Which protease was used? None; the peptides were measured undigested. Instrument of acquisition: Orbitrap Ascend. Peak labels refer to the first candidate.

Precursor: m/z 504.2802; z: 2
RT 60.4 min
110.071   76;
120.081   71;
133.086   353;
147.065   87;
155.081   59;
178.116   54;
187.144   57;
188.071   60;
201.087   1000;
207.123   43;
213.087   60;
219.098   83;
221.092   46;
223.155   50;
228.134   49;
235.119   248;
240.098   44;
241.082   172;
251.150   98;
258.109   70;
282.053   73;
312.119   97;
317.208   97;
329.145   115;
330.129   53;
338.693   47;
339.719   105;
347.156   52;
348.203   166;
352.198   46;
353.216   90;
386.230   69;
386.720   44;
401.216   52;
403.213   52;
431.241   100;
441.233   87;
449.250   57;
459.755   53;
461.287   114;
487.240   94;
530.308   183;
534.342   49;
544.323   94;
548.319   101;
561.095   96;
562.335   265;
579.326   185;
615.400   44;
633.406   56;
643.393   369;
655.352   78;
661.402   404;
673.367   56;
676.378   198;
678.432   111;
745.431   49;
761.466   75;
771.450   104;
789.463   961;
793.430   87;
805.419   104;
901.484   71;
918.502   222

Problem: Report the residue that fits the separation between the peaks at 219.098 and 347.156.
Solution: Between the peaks lies a gap of 128.058, matching glutamine (Q), for which the residue mass is 128.059.

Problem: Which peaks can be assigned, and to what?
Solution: 110.071: imm(H), 201.087: y2-H2O, 207.123: internal-PH-CO, 219.098: y2, 223.155: internal-HL-CO, 228.134: internal-VQ, 235.119: internal-PH, 240.098: internal-QE-H2O, 251.150: internal-HL, 258.109: internal-QE, 329.145: y3-H2O, 330.129: y3-NH3, 347.156: y3, 348.203: b3, 352.198: internal-HLT, 386.230: b7-H2O++, 386.720: b7-NH3++, 449.250: internal-PHLT, 459.755: b8++, 461.287: b4, 534.342: a5, 544.323: b5-H2O, 548.319: internal-PHLTV, 562.335: b5, 633.406: a6, 643.393: b6-H2O, 661.402: b6, 676.378: internal-PHLTVQ, 761.466: a7, 771.450: b7-H2O, 789.463: b7, 901.484: b8-NH3, 918.502: b8

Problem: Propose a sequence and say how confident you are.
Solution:
1. LPHLTVQEA (prob. 0.99)